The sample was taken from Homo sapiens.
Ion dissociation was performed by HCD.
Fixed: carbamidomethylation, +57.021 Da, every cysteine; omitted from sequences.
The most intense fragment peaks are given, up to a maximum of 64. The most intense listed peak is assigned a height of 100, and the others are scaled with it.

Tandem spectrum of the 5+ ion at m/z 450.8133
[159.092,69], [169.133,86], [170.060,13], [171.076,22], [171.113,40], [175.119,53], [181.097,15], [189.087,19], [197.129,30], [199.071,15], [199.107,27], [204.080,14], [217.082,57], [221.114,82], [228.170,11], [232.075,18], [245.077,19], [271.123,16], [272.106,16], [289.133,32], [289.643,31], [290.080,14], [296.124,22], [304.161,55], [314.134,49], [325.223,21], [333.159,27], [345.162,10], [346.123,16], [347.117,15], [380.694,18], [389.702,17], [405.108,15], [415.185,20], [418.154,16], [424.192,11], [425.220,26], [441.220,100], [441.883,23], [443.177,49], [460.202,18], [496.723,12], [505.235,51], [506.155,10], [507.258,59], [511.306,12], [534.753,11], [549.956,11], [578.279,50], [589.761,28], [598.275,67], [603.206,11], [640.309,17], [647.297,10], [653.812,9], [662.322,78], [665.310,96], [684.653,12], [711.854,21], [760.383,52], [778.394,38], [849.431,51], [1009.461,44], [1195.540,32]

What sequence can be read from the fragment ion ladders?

Precursor m/z 450.8133, charge 5+, neutral mass 2249.030 Da.

The y ladder begins at 19.018 (water plus a proton) and is read from the C-terminus:
y1 175.119: +156.101 = R
y2 304.161: +129.042 = E
y3 441.220: +137.059 = H
y4 578.279: +137.059 = H
y5 665.310: +87.031 = S
y6 778.394: +113.084 = L/I
y7 849.431: +71.037 = A
y8 1009.461: +160.030 = C(+57.02)
y9 1195.540: +186.079 = W
From the last y ion to the intact peptide (MH+): 1054.50 = a stretch of undetermined residues

The b series goes from the N-terminus, and its starting value is a proton (1.007):
b2 199.107: +198.100 = a gap that may be P + T (this step gives no order)
b3 314.134: +115.027 = D
b4 443.177: +129.043 = E
b5 603.206: +160.029 = C(+57.02)

From b 603.206, y 1195.540 and the neutral mass: 452.30 = a stretch of undetermined residues

Combined: [198.100]DEC[452.30]WCALSHHER. These steps give only the mass of each gap. L is written for L/I.

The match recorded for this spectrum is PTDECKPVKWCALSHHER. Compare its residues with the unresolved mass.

- PT: calculated 198.100, observed 198.100
- KPVK: calculated 452.311, observed 452.30
The whole peptide comes to 2249.047 Da, against 2249.030 measured.

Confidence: 90%
Annotation:
159.092 → immonium W
169.133 → int. PV-CO
171.113 → a(2)
175.119 → y(1)
181.097 → b(2)-H2O
189.087 → int. TD-CO
197.129 → int. PV
199.071 → int. TD-H2O
199.107 → b(2)
204.080 → int. CA-CO
217.082 → int. TD
221.114 → y(3)++
228.170 → int. VK
232.075 → int. CA
245.077 → int. DE
289.133 → int. CK
289.643 → y(4)++
290.080 → int. EC
296.124 → b(3)-H2O
304.161 → y(2)
314.134 → b(3)
325.223 → int. KPV
333.159 → y(5)++
346.123 → int. TDE
347.117 → int. WC
380.694 → y(6)-H2O++
389.702 → y(6)++
405.108 → int. DEC
415.185 → a(4)
418.154 → int. WCA
424.192 → y(3)-NH3
425.220 → y(7)++
441.220 → y(3)
441.883 → y(10)+++
443.177 → b(4)
496.723 → y(8)-NH3++
505.235 → y(8)++
506.155 → int. TDEC
507.258 → y(12)+++
511.306 → int. PVKW
549.956 → y(13)+++
578.279 → y(4)
589.761 → y(9)-NH3++
598.275 → y(9)++
603.206 → b(5)
647.297 → y(5)-H2O
653.812 → y(10)-NH3++
662.322 → y(10)++
665.310 → y(5)
684.653 → y(16)+++
711.854 → y(11)++
760.383 → y(12)++
778.394 → y(6)
849.431 → y(7)
1009.461 → y(8)
1195.540 → y(9)